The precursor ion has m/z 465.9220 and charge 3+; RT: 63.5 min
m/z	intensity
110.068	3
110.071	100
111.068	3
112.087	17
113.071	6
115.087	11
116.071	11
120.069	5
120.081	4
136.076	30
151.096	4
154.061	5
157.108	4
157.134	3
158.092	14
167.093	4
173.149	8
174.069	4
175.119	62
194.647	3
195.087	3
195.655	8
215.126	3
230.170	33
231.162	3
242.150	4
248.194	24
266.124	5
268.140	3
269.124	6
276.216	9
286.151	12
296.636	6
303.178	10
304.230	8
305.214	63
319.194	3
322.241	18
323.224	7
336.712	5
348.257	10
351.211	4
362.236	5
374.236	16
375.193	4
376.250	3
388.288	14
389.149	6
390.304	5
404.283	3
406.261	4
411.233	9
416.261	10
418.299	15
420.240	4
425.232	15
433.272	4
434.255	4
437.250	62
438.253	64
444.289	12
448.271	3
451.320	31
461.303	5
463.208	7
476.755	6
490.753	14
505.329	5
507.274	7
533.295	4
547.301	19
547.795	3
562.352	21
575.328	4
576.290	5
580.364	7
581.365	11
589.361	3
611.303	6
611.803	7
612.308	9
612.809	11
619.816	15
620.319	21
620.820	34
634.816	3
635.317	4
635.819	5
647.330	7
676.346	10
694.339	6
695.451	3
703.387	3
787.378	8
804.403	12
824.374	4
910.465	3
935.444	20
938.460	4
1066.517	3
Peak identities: {"175.119": "y1", "303.178": "y2", "416.261": "y3", "547.301": "y4", "676.346": "y5", "804.403": "y6", "935.444": "y7", "231.162": "b1^2", "425.232": "b4^2", "490.753": "b5^2", "157.108": "y1-18", "158.092": "y1-17", "286.151": "y2-17", "787.378": "y6-17", "575.328": "b2-17", "703.387": "b3-17", "112.087": "R-17 immonium", "305.214": "cleaved tag"}
Proposed peptide: (tmtpro)-RMQEMLQR
Conf.: firm
Chemical formula: C51[13C]7H103N17[15N]2O16S2; Monoisotopic mass: 1394.7447 Da; Backbone bonds with an ion: 7 of 7; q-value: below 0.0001; Protein match: Septin-5 (SEPTIN5, Q99719); Precursor neutral mass: 1394.744 Da

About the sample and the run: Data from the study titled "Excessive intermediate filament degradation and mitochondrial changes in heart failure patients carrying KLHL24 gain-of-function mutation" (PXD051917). The analysed material came from Homo sapiens. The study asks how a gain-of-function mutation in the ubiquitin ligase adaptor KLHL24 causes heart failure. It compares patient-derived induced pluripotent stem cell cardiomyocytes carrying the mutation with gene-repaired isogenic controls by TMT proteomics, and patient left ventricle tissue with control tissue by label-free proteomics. The digesting enzyme was trypsin. Mass spectrometer: Orbitrap Exploris 480. Fragmentation method: HCD.